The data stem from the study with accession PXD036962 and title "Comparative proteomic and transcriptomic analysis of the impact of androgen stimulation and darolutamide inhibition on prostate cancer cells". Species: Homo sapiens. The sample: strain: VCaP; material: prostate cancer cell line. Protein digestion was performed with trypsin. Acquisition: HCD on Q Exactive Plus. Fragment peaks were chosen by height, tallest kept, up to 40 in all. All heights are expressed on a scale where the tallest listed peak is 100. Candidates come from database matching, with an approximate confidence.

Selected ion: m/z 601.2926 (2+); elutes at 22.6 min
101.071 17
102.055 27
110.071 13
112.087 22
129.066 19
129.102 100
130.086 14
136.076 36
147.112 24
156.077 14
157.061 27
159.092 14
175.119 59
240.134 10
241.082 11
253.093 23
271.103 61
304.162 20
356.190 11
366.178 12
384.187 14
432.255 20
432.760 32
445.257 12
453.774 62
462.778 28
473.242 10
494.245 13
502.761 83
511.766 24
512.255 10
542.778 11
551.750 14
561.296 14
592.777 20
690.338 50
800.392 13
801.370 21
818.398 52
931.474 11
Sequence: [Formyl]-QNLQEEKER
Match probability: 0.90
Calculated mass: 1200.5735 Da
Mass error: -2.4 ppm
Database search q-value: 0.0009
Protein: FAS-associated factor 2 (FAF2, Q96CS3)
Residues: 337-345
Order not fixed by the main ion series: none
Assignments: 271.103 b(2) | 175.119 y(1) | 818.398 y(6) | 690.338 y(5) | 102.055 imm. E | 157.061 b(1) | 253.093 b(2)-H2O | 112.087 imm. R-NH3 | 801.370 y(6)-NH3 | 592.777 p-NH3++ | 304.162 y(2) | 432.255 y(3) | 129.066 a(1) | 101.071 imm. Q | 561.296 y(4) | 384.187 b(3) | 800.392 y(6)-H2O | 366.178 b(3)-H2O | 931.474 y(7) | 356.190 a(3)